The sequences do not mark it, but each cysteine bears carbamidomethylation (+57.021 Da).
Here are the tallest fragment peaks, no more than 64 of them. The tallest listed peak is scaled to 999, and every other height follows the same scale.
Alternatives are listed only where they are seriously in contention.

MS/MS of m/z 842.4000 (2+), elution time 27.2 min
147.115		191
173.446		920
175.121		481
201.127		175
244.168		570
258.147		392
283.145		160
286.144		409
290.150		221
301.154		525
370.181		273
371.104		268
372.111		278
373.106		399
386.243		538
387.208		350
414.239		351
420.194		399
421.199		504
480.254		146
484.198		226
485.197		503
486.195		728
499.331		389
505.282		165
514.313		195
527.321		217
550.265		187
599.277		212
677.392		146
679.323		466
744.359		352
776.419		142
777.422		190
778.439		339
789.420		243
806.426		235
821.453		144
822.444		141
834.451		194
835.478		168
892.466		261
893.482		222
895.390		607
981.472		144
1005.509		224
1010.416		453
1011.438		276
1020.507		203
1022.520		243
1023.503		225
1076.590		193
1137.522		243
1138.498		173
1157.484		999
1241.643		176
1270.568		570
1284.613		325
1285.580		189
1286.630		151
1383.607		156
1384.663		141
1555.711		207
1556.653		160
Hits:
- KGDIIFDTDEYPN(deam)R (confidence 99%)
Precursor mass error: +4.0 ppm
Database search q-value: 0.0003
Protein's organism: Fusobacterium nucleatum
Residues the ladder does not order: G2-D3, T8-D9
Fragment annotation: 175.121 (y1) | 283.145 (b3-H2O) | 286.144 (int(GDI)) | 290.150 (y2) | 301.154 (b3) | 370.181 (y3-NH3) | 386.243 (a4) | 387.208 (y3) | 414.239 (b4) | 499.331 (a5) | 527.321 (b5) | 550.265 (y4) | 789.420 (b7) | 895.390 (y7) | 1005.509 (b9) | 1010.416 (y8) | 1157.484 (y9) | 1270.568 (y10) | 1555.711 (y13)

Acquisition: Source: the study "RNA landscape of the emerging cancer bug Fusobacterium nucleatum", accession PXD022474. Taxon: Fusobacterium nucleatum subsp. nucleatum ATCC 23726. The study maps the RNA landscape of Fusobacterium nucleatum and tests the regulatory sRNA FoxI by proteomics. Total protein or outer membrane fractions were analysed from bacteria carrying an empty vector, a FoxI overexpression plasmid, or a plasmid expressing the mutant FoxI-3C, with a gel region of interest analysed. Sample conditions: strain: ATCC 23726. Enzyme used for proteolysis: trypsin. Measured on Orbitrap Fusion (HCD).